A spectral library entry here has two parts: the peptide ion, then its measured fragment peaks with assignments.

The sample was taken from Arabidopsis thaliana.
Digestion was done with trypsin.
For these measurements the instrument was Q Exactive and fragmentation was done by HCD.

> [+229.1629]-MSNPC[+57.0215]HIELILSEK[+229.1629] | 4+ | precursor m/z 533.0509
110.073 54 H immonium
115.089 6
120.083 43
136.078 36
175.123 9
189.090 6
226.698 9
226.729 40
230.173 50 tag ion
248.185 12
338.692 8
349.148 6
376.225 10
376.282 62 y1
432.769 11
433.219 14
458.290 12
464.727 17
476.319 6
478.725 69 b6 2+
505.329 28 y2
521.272 8
535.269 27 b7 2+
562.297 17 b3
571.375 25
577.342 7
585.796 10
592.360 67 y3
599.792 100 b8 2+
602.344 9
614.420 6
642.336 8
656.332 22 b9 2+
705.444 7 y4
719.376 7
720.887 6
728.380 8
791.378 6 a5
819.385 33 b5
849.470 17
Estimated confidence: 0.99

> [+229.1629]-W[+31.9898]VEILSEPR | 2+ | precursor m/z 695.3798
110.071 7
112.086 6 R-NH3 immonium
115.086 5
140.081 6
158.092 8 y1-NH3
175.118 29 y1
175.156 6
188.159 7
226.703 10
226.735 13
229.117 7 VE internal
230.169 58 tag ion
248.179 11
255.144 29 y2-NH3
272.170 100 y2
273.211 22
430.226 5
448.238 32 b1
547.306 8 b2
676.346 26 b3
686.881 5
714.411 6 y6
715.414 8
789.430 16 b4
790.432 21
844.458 8
902.513 6 b5
903.520 14
942.516 12 y8
943.526 27
972.536 7
990.542 11
998.529 5
1101.586 6
1119.593 9
1161.589 8
1216.604 5
1218.612 5
1232.630 13
1233.636 33
Estimated confidence: 0.90

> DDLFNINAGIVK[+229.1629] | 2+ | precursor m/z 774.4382
110.071 27
120.080 59 F immonium
133.060 10
136.075 17
159.091 13
175.118 17
188.159 10
200.139 10
226.712 90
226.744 13
228.133 11
230.170 100 tag ion
231.061 18 b2
248.179 33
262.118 19
316.147 11 a3
344.145 50 b3
375.202 12 LFN internal
376.273 86 y1
475.343 63 y2
546.362 24
559.303 13
560.309 23
588.425 16 y3
597.325 14
617.329 15
632.357 15
633.358 43
643.342 18
645.447 61 y4
660.350 21
661.349 72
675.366 9
685.402 11
716.482 30 y5
742.924 9
746.439 26
760.409 10
830.526 54 y6
943.615 11 y7
Estimated confidence: 0.90

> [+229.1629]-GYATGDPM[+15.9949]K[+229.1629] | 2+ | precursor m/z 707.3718
119.533 4
136.216 3
139.596 4
164.369 3
175.119 4
175.973 3
192.660 4
226.701 16
226.734 27
230.169 31 tag ion
273.209 4
284.156 3
287.191 8 b1
367.019 4
376.273 14 y1
422.258 14 a2
450.256 11 b2
521.293 9 b3
556.361 58 y3-CH4SO
620.358 17 y3
622.343 8 b4
653.369 6
674.878 4
675.373 100 precursor-CH4SO 2+
676.010 7
699.856 6
722.398 9
794.384 75 b6
829.458 5 y6-CH4SO
1063.532 5
1191.615 6
1192.618 15
1195.629 9
1256.627 5
1258.607 5
Estimated confidence: 0.99

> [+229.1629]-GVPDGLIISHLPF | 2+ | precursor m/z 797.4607
110.071 100 H immonium
120.080 33 F immonium
136.075 7
159.091 47
169.133 21 VP-CO internal
175.119 7
183.148 9 LP-CO internal
197.103 11
197.127 7 VP internal
211.144 8 LP internal
226.709 34
226.740 13
230.169 37 tag ion
248.181 8
251.151 9 HL internal
263.137 35 y2
335.138 23
338.181 10 ISH internal
352.165 9
376.274 12
384.726 9
386.259 17 b2
441.268 10
487.271 13
586.337 17
598.337 13 b4
652.339 7
655.360 16 b5
714.395 23
740.434 7
768.444 62 b6
779.393 13
861.468 8
881.526 44 b7
918.483 16
994.608 21 b8
1019.531 7
1047.537 24
1063.631 25 b9-H2O
1081.633 36 b9
Estimated confidence: 0.99

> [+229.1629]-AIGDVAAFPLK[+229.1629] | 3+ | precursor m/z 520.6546
120.080 100 F immonium
183.148 11 PL-CO internal
191.117 2
211.144 3 PL internal
217.132 2
226.707 11
226.739 5
230.169 19 tag ion
248.181 3
273.213 2 a1
293.708 17 y3 2+
301.204 8 b1
302.213 2 b1 M+1
329.211 2
343.208 2
376.273 49 y1
379.230 2
400.276 2
414.289 6 b2
447.314 2
471.312 2 b3
489.358 32 y2
508.264 3
586.334 37 b4
586.418 33 y3
588.441 7
657.412 3 a5
684.419 2
685.405 39 b5
728.437 2 a6
729.450 2 a6 M+1
733.473 5 y4
756.441 35 b6
756.616 2
757.445 36
799.487 4 a7
804.509 2 y5
827.481 18 b7
828.483 23
975.554 2
Estimated confidence: 0.99